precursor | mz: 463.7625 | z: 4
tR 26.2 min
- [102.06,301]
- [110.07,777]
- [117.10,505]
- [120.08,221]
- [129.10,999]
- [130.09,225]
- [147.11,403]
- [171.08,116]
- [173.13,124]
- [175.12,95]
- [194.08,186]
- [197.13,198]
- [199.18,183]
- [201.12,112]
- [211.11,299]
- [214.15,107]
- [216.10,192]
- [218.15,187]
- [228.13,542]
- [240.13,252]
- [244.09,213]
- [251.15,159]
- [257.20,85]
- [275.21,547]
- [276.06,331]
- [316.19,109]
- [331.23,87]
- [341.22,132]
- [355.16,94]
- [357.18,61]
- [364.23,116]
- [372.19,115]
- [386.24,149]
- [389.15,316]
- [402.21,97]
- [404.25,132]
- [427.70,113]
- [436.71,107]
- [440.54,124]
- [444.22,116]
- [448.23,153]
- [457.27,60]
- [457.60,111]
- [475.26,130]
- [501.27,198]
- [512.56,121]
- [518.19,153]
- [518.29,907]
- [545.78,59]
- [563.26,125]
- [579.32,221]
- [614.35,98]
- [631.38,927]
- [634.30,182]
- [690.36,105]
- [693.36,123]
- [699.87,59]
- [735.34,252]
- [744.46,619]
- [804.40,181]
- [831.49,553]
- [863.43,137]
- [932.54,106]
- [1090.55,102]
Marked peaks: 147.11 (y1 +K), 275.21 (y2 +K), 404.25 (y3 +Q[Deamidated]), 518.29 (y4 +N), 631.38 (y5 +I), 316.19 (y5^2+), 744.46 (y6 +L), 831.49 (y7 +S), 932.54 (y8 +T), 699.87 (y12^2+), 228.13 (b2 +VQ), 341.22 (b3 +L), 129.10 (y1-H2O), 130.09 (y1-NH3), 257.20 (y2-H2O), 386.24 (y3-H2O), 501.27 (y4-NH3), 614.35 (y5-NH3), 211.11 (b2-NH3), 1090.55 (b10-H2O), 545.78 (b10-H2O^2+), 173.13 (internal SL-CO), 201.12 (internal SL), 216.10 (internal SQ), 244.09 (internal NQ[Deamidated]), 251.15 (internal LH), 357.18 (internal INQ[Deamidated]), 364.23 (internal LLH), 372.19 (internal NQ[Deamidated]K), 110.07 (immonium H)
Top hit: VQLLHSQNTSLINQ[Deamidated]KK
P(correct): 95%
PTMs: deamidation on Q14
Elemental formula: C80H138N24O26
Error: -0.3 ppm
Matched intensity: 61%
Bonds covered: 11 of 15
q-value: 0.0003
Measured neutral mass: 1851.021 Da

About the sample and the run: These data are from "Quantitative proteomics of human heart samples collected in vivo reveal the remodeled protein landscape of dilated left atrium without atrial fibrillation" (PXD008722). Source species: Homo sapiens. The sample: material: right atrium biopsy; clinical group: mitral valve regurgitation; fraction: 1. Digest: trypsin. Fragmentation was carried out by HCD, with Q Exactive as the instrument.